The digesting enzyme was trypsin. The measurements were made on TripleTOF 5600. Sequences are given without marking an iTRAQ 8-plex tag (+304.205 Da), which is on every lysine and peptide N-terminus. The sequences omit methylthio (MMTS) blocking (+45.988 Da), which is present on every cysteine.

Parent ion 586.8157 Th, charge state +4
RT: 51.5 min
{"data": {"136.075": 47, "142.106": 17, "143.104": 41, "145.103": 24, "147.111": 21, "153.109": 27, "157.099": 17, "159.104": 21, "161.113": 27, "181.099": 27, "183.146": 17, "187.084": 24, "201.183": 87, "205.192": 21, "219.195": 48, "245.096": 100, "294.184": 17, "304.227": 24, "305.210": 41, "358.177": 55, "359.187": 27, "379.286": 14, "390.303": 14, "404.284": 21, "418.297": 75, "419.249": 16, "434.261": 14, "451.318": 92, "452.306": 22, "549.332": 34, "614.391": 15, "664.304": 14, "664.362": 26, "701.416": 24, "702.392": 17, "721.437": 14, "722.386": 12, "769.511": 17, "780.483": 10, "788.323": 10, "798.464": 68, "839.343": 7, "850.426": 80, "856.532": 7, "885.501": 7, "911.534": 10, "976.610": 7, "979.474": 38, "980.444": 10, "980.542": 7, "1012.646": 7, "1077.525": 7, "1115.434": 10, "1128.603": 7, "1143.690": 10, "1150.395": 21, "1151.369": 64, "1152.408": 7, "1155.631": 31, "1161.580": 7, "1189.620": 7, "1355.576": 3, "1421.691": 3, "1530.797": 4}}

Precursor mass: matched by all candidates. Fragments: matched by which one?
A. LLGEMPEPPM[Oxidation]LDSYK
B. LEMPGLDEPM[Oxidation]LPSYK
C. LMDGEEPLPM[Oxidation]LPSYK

C, that is, LMDGEEPLPM[Oxidation]LPSYK.

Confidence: 0.99
Interpreted peaks: 451.318 y1 | 614.391 y2 | 701.416 y3 | 798.464 y4 | 911.534 y5 | 1155.631 y7 | 418.297 b1 | 549.332 b2 | 664.362 b3 | 850.426 b5 | 979.474 b6 | 1189.620 b8 | 390.303 a1 | 358.177 int(LPM[Oxidation]) | 136.075 Y immonium | 305.210 whole tag